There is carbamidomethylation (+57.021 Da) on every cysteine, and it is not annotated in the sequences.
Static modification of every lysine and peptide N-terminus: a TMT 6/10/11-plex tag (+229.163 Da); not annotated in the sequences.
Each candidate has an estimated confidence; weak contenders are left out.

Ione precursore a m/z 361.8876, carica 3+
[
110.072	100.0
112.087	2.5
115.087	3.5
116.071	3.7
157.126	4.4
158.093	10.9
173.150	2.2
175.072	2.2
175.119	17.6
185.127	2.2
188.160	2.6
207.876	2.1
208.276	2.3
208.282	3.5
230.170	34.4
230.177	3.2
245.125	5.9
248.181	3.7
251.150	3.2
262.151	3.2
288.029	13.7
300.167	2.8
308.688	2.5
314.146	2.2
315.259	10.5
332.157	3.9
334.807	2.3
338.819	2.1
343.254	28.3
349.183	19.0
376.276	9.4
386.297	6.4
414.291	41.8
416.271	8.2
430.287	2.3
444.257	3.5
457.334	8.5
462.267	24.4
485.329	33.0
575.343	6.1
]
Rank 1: LAAHLSSR 0.99
Mods: only the fixed ones; Elemental formula: C44[13C]4H83N14[15N]O13; Precursor error: +1.0 ppm; Explained intensity: 82%; Bonds covered: 7 of 7; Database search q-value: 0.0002; Measured neutral mass: 1082.641 Da; Stretches of unproven order: none
What each peak is: 110.072 [immonium H], 112.087 [immonium R-NH3], 158.093 [y1-NH3], 175.072 [internal-SS], 175.119 [y1], 230.170 [intact tag], 245.125 [y2-NH3], 251.150 [internal-HL], 262.151 [y2], 300.167 [y5^2+], 315.259 [a1], 332.157 [y3-NH3], 343.254 [b1], 349.183 [y3], 386.297 [a2], 414.291 [b2], 444.257 [y4-H2O], 457.334 [a3], 462.267 [y4], 485.329 [b3]

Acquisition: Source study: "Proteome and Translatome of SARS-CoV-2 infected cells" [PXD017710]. In terms of species, the sample is from Homo sapiens. Protease for the digest: trypsin. Mass spectrometer Q Exactive HF, fragmentation HCD.